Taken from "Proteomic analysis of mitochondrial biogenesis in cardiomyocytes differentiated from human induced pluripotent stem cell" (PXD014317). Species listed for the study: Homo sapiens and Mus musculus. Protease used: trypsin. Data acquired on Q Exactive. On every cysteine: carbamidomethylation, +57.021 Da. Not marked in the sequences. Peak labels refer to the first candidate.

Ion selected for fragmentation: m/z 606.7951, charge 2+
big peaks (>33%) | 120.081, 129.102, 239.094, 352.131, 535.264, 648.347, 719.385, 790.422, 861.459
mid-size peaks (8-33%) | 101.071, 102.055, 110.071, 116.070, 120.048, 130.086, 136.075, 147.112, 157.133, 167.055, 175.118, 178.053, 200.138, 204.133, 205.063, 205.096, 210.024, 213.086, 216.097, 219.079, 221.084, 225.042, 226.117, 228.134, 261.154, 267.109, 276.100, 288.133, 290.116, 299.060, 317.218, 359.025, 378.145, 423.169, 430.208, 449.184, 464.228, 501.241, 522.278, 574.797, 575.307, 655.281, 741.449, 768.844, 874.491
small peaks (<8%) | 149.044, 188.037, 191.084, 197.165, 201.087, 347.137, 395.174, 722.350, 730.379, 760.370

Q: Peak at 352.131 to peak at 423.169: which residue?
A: The separation is 71.038, consistent with alanine (A) at residue mass 71.037.

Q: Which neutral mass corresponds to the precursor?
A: Neutral mass = 2 × (m/z − 1.00728) = 1211.576 Da.

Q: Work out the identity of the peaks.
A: 175.118 is y1 +R, 464.228 is y4 +GTM, 535.264 is y5 +A, 648.347 is y6 +L, 719.385 is y7 +A, 790.422 is y8 +A, 861.459 is y9 +A, 205.096 is b2 +FG, 352.131 is b3 +M[+15.9949], 423.169 is b4 +A, 288.133 is b3-CH4SO, 430.208 is b5-CH4SO, 501.241 is b6-CH4SO, 395.174 is a4, 574.797 is p-CH4SO^2, 191.084 is int. M[+15.9949]A-CO, 205.063 is int. GM[+15.9949], 219.079 is int. M[+15.9949]A, 276.100 is int. GM[+15.9949]A, 290.116 is int. M[+15.9949]AA, 347.137 is int. GM[+15.9949]AA, 120.081 is imm F

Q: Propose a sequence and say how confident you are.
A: FGM[+15.9949]AAALAGTMR - confident

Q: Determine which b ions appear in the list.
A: b2, b3 and b4.

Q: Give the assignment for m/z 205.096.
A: m/z 205.096 is assigned as b2, that is, the first 2 residues (FG), charge 1+.

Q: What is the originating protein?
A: Very long-chain specific acyl-CoA dehydrogenase, mitochondrial (ACADVL, P49748, Homo sapiens), residues 342 to 353.